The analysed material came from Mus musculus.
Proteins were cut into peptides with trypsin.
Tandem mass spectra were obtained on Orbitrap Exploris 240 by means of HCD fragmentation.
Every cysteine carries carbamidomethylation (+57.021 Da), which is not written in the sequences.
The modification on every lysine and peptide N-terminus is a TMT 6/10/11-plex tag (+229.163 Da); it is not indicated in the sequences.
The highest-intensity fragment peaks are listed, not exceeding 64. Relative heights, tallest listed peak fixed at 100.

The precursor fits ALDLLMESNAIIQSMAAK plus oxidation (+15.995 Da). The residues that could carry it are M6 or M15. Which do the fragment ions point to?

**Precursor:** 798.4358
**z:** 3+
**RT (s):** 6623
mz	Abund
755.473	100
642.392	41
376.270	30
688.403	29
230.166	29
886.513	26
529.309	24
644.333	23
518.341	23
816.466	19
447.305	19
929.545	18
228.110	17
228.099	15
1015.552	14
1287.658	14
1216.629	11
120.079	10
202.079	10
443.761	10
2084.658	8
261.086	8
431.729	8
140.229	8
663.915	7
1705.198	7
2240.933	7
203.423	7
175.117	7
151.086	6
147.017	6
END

The site of modification is M15; the peptide is ALDLLMESNAIIQSM[Oxidation]AAK. The observation of b6 at 886.513, b7 at 1015.552 and b10 at 1287.658 is consistent with M15 and inconsistent with M6.

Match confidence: very high, 99%
Fragment annotation: [(202.079, "internal-SN"), (230.166, "tag ion"), (261.086, "internal-ME"), (376.270, "y1"), (431.729, "y6-H2O++"), (447.305, "y2"), (518.341, "y3"), (529.309, "b3"), (642.392, "b4"), (688.403, "y5-CH4SO"), (755.473, "b5"), (816.466, "y6-CH4SO"), (886.513, "b6"), (929.545, "y7-CH4SO"), (1015.552, "b7"), (1216.629, "b9"), (1287.658, "b10")]